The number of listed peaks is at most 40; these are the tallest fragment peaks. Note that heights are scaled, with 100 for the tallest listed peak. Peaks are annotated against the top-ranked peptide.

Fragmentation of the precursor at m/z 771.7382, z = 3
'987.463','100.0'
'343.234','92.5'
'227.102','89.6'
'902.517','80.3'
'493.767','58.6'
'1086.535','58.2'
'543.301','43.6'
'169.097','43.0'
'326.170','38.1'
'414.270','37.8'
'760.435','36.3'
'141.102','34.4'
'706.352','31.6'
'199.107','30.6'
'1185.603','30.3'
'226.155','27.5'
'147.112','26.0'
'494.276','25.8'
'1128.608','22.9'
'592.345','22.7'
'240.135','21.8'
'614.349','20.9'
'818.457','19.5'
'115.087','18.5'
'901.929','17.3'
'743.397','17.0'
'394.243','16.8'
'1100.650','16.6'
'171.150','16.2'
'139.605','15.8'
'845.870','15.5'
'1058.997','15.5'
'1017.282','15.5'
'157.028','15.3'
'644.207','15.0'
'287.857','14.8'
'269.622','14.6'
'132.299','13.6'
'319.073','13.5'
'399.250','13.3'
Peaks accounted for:
147.11,y1
343.23,y3
414.27,y4
614.35,y6
743.40,y7
987.46,y9
1086.54,y10
1185.60,y11
706.35,y13^2
240.14,b3
902.52,b10
1128.61,b12
115.09,a2
141.10,internal AP-CO
169.10,internal AP
199.11,internal PT
226.16,internal PK
227.10,internal PE
326.17,internal PEV
394.24,internal PAPK
592.35,internal PAPKPT
Putative peptide: AAPAPKPTPAPEVVDEEEAAPVK, probability 90%
Calculated monoisotopic mass: 2312.1900 Da; Matched intensity: 68%; Bonds covered: 10 of 22; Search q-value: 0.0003; Measured neutral mass: 2312.193 Da

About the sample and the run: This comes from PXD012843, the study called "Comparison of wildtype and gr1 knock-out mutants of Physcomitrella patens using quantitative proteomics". The sample material stems from Physcomitrium patens. Conditions of this sample: material: protonema; treatment: high light; time: 1 h; mixed genotypes: wild type background (plastid roGFP2 sensor line) and gr1 knockout. The protein sample was treated with trypsin for digestion. Acquisition: HCD on Q Exactive.